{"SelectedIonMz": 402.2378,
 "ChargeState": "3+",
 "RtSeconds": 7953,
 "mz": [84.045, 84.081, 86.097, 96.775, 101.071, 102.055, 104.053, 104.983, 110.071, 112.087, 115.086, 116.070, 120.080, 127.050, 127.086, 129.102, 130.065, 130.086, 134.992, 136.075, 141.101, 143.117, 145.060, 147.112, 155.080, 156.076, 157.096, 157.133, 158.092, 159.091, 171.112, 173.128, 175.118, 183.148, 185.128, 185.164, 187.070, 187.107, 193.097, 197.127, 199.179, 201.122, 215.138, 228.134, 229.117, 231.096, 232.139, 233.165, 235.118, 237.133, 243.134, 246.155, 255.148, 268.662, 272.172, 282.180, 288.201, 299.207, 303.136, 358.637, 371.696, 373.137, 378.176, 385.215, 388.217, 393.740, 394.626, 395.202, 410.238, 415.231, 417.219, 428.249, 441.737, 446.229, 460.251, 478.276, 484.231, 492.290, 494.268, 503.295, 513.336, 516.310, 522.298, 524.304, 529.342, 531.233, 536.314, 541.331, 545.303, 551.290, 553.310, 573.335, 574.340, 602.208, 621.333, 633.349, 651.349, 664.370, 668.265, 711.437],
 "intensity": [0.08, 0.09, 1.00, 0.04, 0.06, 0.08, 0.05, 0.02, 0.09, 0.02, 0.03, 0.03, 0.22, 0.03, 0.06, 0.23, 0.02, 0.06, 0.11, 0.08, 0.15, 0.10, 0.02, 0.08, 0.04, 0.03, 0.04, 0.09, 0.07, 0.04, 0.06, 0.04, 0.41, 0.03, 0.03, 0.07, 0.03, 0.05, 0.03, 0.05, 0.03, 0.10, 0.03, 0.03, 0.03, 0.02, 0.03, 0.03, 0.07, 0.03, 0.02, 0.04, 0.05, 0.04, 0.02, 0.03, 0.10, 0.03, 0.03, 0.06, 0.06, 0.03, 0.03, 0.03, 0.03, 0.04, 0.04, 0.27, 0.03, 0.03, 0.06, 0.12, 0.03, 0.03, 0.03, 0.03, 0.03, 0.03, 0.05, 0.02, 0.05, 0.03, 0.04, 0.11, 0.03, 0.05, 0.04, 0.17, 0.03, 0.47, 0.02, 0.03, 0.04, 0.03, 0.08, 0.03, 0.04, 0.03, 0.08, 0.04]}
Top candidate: no peptide assigned

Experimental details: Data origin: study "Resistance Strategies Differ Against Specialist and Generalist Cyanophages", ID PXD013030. Sample conditions: organism: Synechococcus; treatment: cyanophage infection. enzyme=trypsin. The peptide ions were fragmented by HCD; the mass spectrometer was Q Exactive.